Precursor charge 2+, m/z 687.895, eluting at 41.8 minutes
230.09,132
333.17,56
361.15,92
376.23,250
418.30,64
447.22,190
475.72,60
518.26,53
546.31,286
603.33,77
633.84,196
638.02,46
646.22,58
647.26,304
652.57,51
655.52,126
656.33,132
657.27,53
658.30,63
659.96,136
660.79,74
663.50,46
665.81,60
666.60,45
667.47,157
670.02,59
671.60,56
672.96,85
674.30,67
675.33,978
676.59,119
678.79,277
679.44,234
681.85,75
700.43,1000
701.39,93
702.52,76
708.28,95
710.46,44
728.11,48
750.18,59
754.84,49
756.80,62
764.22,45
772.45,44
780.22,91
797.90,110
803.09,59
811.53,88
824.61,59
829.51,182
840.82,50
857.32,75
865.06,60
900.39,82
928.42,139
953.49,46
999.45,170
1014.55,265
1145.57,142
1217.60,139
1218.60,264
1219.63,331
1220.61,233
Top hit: [TMT6plex]-MGQEPGVAK[TMT6plex] (confidence 0.99)
Modified residues: a TMT 6/10/11-plex tag on the N-terminus and a TMT 6/10/11-plex tag on K9
Chemical formula: C54[13C]8H105N13[15N]2O17S
Monoisotopic mass: 1373.7743 Da
Matched intensity: 48%
Backbone bonds with an ion: 7 of 8
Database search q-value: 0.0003
Source protein: Claudin-11 (CLDN11, O75508)
Location: 108-116
Observed mass: 1373.775 Da
Peak annotations: 333.17 a1 | 361.15 b1 | 376.23 y1 | 418.30 b2 | 447.22 y2 | 518.26 a3 | 546.31 b3 or y3 | 603.33 y4 | 658.30 b4-NH3 | 675.33 b4 | 678.79 p-H2O 2+ | 700.43 y5 | 701.39 y5 isotope | 772.45 b5 | 829.51 y6 | 928.42 b7 | 999.45 b8 | 1014.55 y8

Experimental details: Sample species: Homo sapiens. Enzymatic digestion was performed using trypsin. The fragmentation method was CID, and the measurements were made on Orbitrap Fusion. Fragment tolerance: 0.5 m/z.